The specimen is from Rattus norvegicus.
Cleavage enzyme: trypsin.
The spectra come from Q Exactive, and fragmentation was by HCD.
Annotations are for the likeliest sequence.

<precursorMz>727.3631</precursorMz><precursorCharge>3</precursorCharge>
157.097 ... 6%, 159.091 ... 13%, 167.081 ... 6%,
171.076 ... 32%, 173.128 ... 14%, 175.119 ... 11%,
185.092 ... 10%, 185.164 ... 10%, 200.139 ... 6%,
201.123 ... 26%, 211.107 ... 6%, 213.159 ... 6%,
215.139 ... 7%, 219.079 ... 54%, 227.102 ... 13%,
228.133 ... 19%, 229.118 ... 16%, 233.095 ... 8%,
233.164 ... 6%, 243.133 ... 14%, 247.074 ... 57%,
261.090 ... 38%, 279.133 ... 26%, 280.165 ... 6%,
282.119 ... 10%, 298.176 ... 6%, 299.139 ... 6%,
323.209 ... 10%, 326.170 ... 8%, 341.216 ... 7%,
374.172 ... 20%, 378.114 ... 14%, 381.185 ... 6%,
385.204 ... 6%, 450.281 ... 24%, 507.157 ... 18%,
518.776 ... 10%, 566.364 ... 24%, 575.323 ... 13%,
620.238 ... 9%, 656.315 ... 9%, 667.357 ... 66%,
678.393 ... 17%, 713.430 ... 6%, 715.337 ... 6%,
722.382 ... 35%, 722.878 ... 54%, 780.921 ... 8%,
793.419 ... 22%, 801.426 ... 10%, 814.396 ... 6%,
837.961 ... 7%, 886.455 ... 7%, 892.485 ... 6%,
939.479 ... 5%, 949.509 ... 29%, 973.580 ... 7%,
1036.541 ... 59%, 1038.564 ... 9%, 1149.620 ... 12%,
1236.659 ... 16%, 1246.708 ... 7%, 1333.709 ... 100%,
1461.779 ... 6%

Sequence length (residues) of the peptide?
19 residues in total.

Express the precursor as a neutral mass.
It is 2179.067 Da, since (m/z − 1.00728) × 3 gives that value.

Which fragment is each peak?
ion	m/z
y1 +R	175.119
y3 +KF	450.281
y5 +LD	678.393
y6 +D	793.419
y7 +V	892.485
y8 +G	949.509
y9 +S	1036.541
y9(2+)	518.776
y10 +I	1149.620
y11 +S	1236.659
y12 +P	1333.709
y12(2+)	667.357
y13 +Q	1461.779
y14(2+) +V	780.921
b2 +DM	247.074
b3 +M	378.114
b4 +E	507.157
b5 +L	620.238
y13-H2O(2+)	722.382
y13-NH3(2+)	722.878
a2	219.079
GV internal	157.097
PS-H2O internal	167.081
SI-CO internal	173.128
PS internal	185.092
LV-CO internal	185.164
VQ-CO internal	200.139
SI internal	201.123
LV internal	213.159
EL-CO internal	215.139
VQ internal	228.133
DL internal	229.118
ME-CO internal	233.095
EL internal	243.133
ME internal	261.090
PSI-H2O internal	280.165
PSI internal	298.176
LVQ internal	341.216
MEL internal	374.172
PSIS internal	385.204

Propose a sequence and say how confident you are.
DMMELVQPSISGVDLDKFR
Probability correct: 99%

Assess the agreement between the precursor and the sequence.
Calculated m/z 727.3624 implies an error of +1.0 ppm.

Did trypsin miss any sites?
The chain stayed uncut after K17, which makes 1.